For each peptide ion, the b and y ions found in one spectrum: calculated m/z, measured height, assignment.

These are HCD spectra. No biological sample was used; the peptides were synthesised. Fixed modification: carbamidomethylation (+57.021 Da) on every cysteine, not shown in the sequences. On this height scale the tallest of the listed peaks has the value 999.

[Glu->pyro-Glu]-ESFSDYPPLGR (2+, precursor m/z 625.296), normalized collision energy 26
m/z 175.119 (20) (y1)
m/z 232.140 (80) (y2)
m/z 270.169 (50) (y5^2+)
m/z 345.224 (10) (y3)
m/z 346.140 (120) (b3)
m/z 351.700 (10) (y6^2+)
m/z 433.172 (50) (b4)
m/z 442.277 (150) (y4)
m/z 539.330 (999) (y5)
m/z 548.199 (200) (b5)
m/z 702.393 (200) (y6)
m/z 711.262 (30) (b6)
m/z 817.420 (90) (y7)
m/z 904.452 (40) (y8)

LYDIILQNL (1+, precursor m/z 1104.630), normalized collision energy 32
m/z 246.145 (50) (y2)
m/z 277.155 (120) (b2)
m/z 374.203 (20) (y3)
m/z 392.182 (999) (b3)
m/z 505.266 (470) (b4)
m/z 618.350 (160) (b5)
m/z 731.434 (30) (b6)

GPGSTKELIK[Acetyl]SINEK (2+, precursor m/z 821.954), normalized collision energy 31
m/z 147.113 (340) (y1)
m/z 155.081 (230) (b2)
m/z 276.155 (390) (y2)
m/z 299.135 (210) (b4)
m/z 390.198 (929) (y3)
m/z 400.183 (180) (b5)
m/z 503.282 (240) (y4)
m/z 527.301 (70) (b10^2+)
m/z 528.278 (220) (b6)
m/z 590.314 (789) (y5)
m/z 657.320 (250) (b7)
m/z 716.406 (190) (y12^2+)
m/z 744.917 (90) (y13^2+)
m/z 748.901 (330) (b14^2+)
m/z 760.420 (999) (y6)
m/z 770.404 (519) (b8)
m/z 793.443 (230) (y14^2+)
m/z 873.504 (709) (y7)
m/z 883.488 (579) (b9)
m/z 986.588 (509) (y8)
m/z 1053.594 (639) (b10)
m/z 1115.631 (829) (y9)
m/z 1140.626 (330) (b11)
m/z 1243.726 (420) (y10)
m/z 1253.710 (360) (b12)
m/z 1344.773 (320) (y11)
m/z 1367.753 (120) (b13)
m/z 1488.827 (100) (y13)

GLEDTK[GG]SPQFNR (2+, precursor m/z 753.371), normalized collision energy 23
m/z 171.113 (110) (b2)
m/z 175.119 (90) (y1)
m/z 289.162 (150) (y2)
m/z 300.155 (60) (b3)
m/z 415.182 (70) (b4)
m/z 436.230 (160) (y3)
m/z 495.759 (30) (y7^2+)
m/z 516.230 (180) (b5)
m/z 546.283 (210) (y8^2+)
m/z 564.289 (50) (y4)
m/z 603.797 (300) (y9^2+)
m/z 661.342 (889) (y5)
m/z 668.318 (400) (y10^2+)
m/z 724.860 (160) (y11^2+)
m/z 748.374 (999) (y6)
m/z 758.368 (430) (b6)
m/z 845.400 (420) (b7)
m/z 990.512 (290) (y7)
m/z 1070.511 (100) (b9)
m/z 1091.559 (140) (y8)
m/z 1206.586 (170) (y9)
m/z 1217.580 (90) (b10)
m/z 1331.623 (60) (b11)
m/z 1335.629 (50) (y10)

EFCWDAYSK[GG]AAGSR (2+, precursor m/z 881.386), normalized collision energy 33
m/z 175.119 (110) (y1)
m/z 262.151 (40) (y2)
m/z 277.118 (130) (b2)
m/z 319.172 (170) (y3)
m/z 390.210 (170) (y4)
m/z 437.149 (200) (b3)
m/z 461.247 (320) (y5)
m/z 703.385 (250) (y6)
m/z 790.417 (689) (y7)
m/z 953.480 (639) (y8)
m/z 1024.517 (839) (y9)
m/z 1139.544 (999) (y10)
m/z 1325.623 (579) (y11)
m/z 1485.654 (150) (y12)

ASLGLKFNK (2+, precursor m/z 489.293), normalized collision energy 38
m/z 147.113 (250) (y1)
m/z 159.076 (340) (b2)
m/z 261.156 (360) (y2)
m/z 268.663 (20) (y4^2+)
m/z 272.160 (10) (b3)
m/z 325.205 (20) (y5^2+)
m/z 329.182 (130) (b4)
m/z 353.716 (200) (y6^2+)
m/z 408.224 (689) (y3)
m/z 410.258 (200) (y7^2+)
m/z 442.266 (20) (b5)
m/z 453.774 (110) (y8^2+)
m/z 536.319 (390) (y4)
m/z 649.403 (140) (y5)
m/z 706.425 (999) (y6)
m/z 717.429 (40) (b7)
m/z 819.509 (180) (y7)
m/z 906.541 (70) (y8)